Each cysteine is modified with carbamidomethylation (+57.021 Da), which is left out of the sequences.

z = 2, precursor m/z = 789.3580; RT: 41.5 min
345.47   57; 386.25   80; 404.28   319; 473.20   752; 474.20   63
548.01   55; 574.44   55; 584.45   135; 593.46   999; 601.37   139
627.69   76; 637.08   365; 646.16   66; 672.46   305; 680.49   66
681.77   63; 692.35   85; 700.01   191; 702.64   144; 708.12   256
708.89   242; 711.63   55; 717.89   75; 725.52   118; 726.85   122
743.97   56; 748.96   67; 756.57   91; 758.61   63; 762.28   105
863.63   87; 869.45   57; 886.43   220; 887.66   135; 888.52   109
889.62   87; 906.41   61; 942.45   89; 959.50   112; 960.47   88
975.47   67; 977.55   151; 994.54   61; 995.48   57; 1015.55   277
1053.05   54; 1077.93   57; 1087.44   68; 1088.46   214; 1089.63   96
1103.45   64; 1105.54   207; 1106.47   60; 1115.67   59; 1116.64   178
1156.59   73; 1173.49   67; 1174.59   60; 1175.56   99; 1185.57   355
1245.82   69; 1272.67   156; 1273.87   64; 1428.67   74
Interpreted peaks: y5 (473.20); y5 M+1 (474.20); y6 (601.37); y7 (672.46); b5 (692.35); y9-17 (869.45); y9 (886.43); b7 (906.41); b8-18 (959.50); b8 (977.55); y10 (1015.55); b9-18 (1087.44); b9-17 (1088.46); b9-17 M+1 (1089.63); b9 (1105.54); b9 M+1 (1106.47); y11 (1116.64); b10-17 (1185.57)
Matches:
  NW[Dioxidation]ETEITAQPDGGK [high]
Molecular formula: C66H100N18O27
Precursor error: +0.6 ppm
Cleavages seen: 6 of 13
From protein: Tetranectin (CLEC3B, P05452)
Species: Homo sapiens
Stretches of unproven order: N1-E3, I6-T7, P10-K14

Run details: Organism of origin: Homo sapiens. Sample conditions: material: blood plasma, immunodepleted of 14 abundant proteins. Digestion of the proteins employed trypsin. The peptide ions were fragmented by CID; the mass spectrometer was LTQ Orbitrap Elite. MS2 resolution: low (0.5 m/z tolerance).